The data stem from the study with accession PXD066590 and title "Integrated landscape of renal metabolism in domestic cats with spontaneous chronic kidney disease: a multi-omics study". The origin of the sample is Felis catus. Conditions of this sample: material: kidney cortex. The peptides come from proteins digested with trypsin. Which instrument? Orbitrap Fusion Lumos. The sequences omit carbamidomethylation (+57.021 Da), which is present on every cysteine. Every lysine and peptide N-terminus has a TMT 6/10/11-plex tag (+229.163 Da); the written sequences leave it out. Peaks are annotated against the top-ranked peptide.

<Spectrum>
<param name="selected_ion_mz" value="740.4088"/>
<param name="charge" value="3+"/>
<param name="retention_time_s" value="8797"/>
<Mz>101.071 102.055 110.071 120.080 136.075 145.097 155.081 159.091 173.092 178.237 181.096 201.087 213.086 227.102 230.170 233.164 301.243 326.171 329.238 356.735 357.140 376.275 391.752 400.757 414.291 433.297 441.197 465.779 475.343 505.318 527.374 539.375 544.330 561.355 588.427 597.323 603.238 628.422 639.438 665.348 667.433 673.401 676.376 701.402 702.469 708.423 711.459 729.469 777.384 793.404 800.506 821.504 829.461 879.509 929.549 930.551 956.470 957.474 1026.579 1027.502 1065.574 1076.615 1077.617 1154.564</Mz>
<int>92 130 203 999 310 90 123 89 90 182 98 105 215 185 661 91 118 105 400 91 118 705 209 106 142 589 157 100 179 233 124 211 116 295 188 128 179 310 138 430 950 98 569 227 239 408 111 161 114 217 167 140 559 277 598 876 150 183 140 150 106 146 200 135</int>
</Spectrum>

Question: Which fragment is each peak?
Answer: y_1 at 376.275, y_2 at 433.297, y_3 at 561.355, y_4 at 708.423, y_5 at 821.504, y_7 at 1065.574, y_8^2 at 597.323, b_1 at 329.238, b_3 at 539.375, b_4 at 667.433, b_6 at 879.509, b_7 at 1026.579, y_3-NH3 at 544.330, a_1 at 301.243, a_4 at 639.438, internal PDFQD at 603.238, immonium Q at 101.071, immonium E at 102.055, immonium F at 120.080, whole tag at 230.170

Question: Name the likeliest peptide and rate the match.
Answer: VPLQPDFQDELFQGK 99%
Probable co-eluting peptide: LALTTAEFLAYQCEK [z=3] - b_2 at 414.291, y_2 at 505.318, b_3 at 527.374, b_4 at 628.422, y_3 at 665.348, b_5 at 729.469, y_4 at 793.404, b_6 at 800.506, b_7 at 929.549, y_5 at 956.470, y_6 at 1027.502, b_8 at 1076.615